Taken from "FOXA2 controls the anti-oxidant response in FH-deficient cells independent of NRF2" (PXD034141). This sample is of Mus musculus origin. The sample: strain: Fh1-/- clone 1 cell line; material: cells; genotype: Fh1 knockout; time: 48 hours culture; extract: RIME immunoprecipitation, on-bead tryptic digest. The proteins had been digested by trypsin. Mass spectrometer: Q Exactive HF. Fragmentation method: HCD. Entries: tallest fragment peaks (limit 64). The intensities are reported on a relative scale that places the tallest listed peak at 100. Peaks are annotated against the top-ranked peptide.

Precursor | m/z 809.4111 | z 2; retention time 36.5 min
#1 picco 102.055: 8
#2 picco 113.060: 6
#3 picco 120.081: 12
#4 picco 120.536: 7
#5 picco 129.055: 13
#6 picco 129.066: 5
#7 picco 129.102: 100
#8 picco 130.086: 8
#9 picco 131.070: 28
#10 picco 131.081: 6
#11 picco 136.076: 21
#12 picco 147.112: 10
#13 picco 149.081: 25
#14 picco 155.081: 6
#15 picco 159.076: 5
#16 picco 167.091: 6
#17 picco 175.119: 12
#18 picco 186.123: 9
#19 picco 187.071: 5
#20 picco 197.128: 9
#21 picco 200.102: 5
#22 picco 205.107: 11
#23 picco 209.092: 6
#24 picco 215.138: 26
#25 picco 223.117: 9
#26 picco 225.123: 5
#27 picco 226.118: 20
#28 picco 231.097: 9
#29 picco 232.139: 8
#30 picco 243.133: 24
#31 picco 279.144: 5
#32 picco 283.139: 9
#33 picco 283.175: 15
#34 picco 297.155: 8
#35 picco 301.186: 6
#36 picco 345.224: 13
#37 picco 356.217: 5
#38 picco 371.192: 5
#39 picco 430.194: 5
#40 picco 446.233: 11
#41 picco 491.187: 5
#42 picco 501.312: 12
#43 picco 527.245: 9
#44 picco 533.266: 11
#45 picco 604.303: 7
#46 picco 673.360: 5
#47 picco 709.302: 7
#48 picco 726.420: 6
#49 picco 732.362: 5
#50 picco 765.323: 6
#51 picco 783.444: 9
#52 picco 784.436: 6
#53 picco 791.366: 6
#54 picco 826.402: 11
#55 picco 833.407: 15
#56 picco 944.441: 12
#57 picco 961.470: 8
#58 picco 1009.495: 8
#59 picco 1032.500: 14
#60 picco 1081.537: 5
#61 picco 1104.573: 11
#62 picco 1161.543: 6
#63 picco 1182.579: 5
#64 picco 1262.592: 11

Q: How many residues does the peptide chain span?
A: Length: 16 residues.

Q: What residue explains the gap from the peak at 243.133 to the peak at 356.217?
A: The match is leucine or isoleucine (L/I): gap 113.084, residue mass 113.084.

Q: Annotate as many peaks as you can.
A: [(147.112, "y1 +K"), (446.233, "y5"), (533.266, "y6 +S"), (604.303, "y7 +A"), (732.362, "y8 +Q"), (833.407, "y9 +T"), (961.470, "y10 +Q"), (1032.500, "y11 +A"), (1161.543, "y12 +E"), (1262.592, "y13 +T"), (243.133, "b2 +EL"), (356.217, "b3 +I"), (129.102, "y1-H2O"), (130.086, "y1-NH3"), (944.441, "y10-NH3"), (225.123, "b2-H2O"), (102.055, "a1"), (215.138, "a2"), (430.194, "int. TEAQ")]

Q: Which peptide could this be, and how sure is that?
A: ELITEAQTQASGAGNK (prob. 90%)